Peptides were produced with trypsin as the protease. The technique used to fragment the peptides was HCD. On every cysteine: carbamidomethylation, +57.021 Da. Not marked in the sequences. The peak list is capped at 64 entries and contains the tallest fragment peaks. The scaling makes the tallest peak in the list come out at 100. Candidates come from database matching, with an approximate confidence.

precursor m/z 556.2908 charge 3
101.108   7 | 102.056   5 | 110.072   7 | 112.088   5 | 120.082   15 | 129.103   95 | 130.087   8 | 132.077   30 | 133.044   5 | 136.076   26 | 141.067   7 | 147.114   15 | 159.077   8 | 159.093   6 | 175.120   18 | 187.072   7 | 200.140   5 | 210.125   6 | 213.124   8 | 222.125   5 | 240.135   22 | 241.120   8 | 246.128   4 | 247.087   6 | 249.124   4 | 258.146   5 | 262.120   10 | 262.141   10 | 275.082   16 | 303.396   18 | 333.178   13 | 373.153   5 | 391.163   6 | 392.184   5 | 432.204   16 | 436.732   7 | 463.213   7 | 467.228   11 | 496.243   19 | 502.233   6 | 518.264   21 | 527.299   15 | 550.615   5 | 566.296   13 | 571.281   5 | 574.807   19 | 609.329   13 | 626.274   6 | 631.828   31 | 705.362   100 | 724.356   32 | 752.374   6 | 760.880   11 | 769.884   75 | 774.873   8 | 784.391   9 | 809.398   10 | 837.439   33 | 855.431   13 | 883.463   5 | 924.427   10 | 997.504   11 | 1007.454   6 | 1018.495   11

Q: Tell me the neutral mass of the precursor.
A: From (m/z − 1.00728) × 3 we get 1665.851 Da.

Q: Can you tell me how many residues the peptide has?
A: Residue count: 13.

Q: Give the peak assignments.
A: 101.11 a1+; 102.06 immonium E; 112.09 immonium R-NH3; 120.08 immonium F; 133.04 immonium C(cam); 136.08 immonium Y; 175.12 y1+; 240.14 b2-H2O+; 241.12 b2-NH3+; 258.15 b2+; 262.12 int FN; 373.15 int EFN-H2O; 391.16 int EFN; 432.20 y3+; 436.73 y7++; 502.23 b4-NH3+; 518.26 y8++; 550.62 precursor-NH3+++; 566.30 y9-NH3++; 571.28 y4-NH3+; 574.81 y9++; 609.33 b10-H2O++; 631.83 y10++; 705.36 y11++; 760.88 y12-H2O++; 769.88 y12++; 784.39 y6-NH3+; 855.43 y7-NH3+; 1018.50 y8-NH3+

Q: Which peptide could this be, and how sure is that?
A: KEFNLYANVRPCR, probability 99%

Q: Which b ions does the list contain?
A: b2.